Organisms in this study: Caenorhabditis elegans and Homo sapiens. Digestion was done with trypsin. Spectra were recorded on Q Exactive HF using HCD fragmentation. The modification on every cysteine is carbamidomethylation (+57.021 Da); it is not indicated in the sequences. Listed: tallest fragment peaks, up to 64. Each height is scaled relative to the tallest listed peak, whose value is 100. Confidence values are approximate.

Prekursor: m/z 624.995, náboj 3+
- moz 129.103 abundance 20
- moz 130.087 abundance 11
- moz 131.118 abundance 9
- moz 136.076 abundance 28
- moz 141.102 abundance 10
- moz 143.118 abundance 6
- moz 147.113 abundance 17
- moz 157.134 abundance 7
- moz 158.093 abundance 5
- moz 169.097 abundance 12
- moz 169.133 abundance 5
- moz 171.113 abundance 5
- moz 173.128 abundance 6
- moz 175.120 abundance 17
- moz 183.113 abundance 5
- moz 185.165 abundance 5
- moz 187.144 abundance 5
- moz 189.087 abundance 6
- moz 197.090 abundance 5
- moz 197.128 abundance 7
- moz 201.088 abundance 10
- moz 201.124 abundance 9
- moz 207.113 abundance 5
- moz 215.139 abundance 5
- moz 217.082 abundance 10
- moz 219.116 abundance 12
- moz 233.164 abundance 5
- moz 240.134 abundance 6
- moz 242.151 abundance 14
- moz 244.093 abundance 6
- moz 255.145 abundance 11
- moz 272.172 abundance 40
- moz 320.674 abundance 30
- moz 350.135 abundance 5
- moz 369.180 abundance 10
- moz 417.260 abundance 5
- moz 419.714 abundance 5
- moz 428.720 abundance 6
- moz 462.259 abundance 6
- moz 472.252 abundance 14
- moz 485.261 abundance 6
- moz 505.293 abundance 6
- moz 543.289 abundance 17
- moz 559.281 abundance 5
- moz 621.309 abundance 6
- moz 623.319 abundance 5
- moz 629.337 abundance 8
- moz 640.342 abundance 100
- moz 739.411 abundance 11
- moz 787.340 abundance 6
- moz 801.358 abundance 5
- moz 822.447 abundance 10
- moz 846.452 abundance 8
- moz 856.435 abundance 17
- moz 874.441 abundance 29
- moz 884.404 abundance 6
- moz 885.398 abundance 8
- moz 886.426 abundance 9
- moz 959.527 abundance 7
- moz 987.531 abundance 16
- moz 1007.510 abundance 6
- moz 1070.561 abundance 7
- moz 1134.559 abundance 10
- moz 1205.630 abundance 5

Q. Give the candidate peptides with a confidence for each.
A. FIRPDGSTIM[+15.9949]VPAAEPR
Chance of being right: 0.99

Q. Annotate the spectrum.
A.
141.102 int. PA-28
158.093 y1-17
169.097 int. PA
169.133 int. VP-28
175.120 y1
187.144 int. TI-28
189.087 int. ST
197.128 int. VP
201.088 int. AE
215.139 int. TI
233.164 a2
240.134 int. PAA
255.145 y2-17
272.172 y2
320.674 y6^2
369.180 int. PAAE
417.260 b3
428.720 b8-18^2
472.252 y4
485.261 b9-18^2
543.289 y5
623.319 y6-17
629.337 b5
640.342 y6
739.411 y7
822.447 y8-64
846.452 a8
856.435 b8-18
874.441 b8
959.527 a9
987.531 b9
1070.561 b10-64
1134.559 b10